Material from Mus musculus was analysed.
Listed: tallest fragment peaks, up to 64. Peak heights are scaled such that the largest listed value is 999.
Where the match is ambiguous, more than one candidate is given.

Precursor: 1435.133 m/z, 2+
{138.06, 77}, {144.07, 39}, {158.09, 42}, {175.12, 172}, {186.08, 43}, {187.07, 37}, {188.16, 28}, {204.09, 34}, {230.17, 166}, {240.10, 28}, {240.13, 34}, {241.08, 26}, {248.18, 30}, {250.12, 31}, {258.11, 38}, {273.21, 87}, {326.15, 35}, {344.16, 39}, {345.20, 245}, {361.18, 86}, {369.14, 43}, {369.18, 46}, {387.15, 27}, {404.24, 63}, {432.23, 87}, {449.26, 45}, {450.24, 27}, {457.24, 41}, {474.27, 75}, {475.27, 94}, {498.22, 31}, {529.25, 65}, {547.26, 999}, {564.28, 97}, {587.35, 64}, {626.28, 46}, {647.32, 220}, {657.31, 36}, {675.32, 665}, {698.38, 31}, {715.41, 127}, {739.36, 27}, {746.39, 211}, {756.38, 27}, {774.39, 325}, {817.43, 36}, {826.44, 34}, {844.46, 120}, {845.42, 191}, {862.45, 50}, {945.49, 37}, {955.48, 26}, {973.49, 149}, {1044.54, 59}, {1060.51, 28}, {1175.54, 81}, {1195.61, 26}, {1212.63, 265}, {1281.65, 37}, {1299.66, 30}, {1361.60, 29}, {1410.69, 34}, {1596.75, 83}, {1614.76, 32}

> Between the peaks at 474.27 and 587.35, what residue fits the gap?
The distance between the peaks is 113.08, which fits the residue mass of leucine or isoleucine (L/I), 113.08.

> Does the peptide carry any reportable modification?
Yes, it carries a TMT 6/10/11-plex tag on the N-terminus and phosphorylation on S13.

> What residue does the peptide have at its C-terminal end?
Arginine [R].

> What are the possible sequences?
(tmt)-DSDQVAQSDGEES(ph)PAAEEQLLGER
How sure: secure, 99%

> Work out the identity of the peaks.
y(1)-NH3 158.09, y(1) 175.12, GE internal 187.07, whole tag 230.17, EQ-H2O internal 240.10, PAA internal 240.13, EQ internal 258.11, y(3)-NH3 344.16, b(1) 345.20, y(3) 361.18, EEQ-H2O internal 369.14, PAAE internal 369.18, EEQ internal 387.15, a(2) 404.24, b(2) 432.23, y(4)-NH3 457.24, y(4) 474.27, PAAEE internal 498.22, b(3)-H2O 529.25, b(3) 547.26, y(5) 587.35, PAAEEQ internal 626.28, a(4) 647.32, b(4)-H2O 657.31, b(4) 675.32, y(6)-NH3 698.38, y(6) 715.41, a(5) 746.39, b(5)-H2O 756.38, b(5) 774.39, a(6) 817.43, y(7)-H2O 826.44, y(7) 844.46, b(6) 845.42, a(7) 945.49, b(7) 973.49, y(9) 1044.54, b(8) 1060.51, b(9) 1175.54, y(11) 1212.63, y(12)-H3PO4 1281.65, b(11) 1361.60, y(13)-H3PO4 1410.69, y(15)-H3PO4 1596.75

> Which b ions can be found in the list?
b1, b2, b3, b4, b5, b6, b7, b8, b9 and b11.

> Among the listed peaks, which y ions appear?
y1, y3, y4, y5, y6, y7, y9 and y11.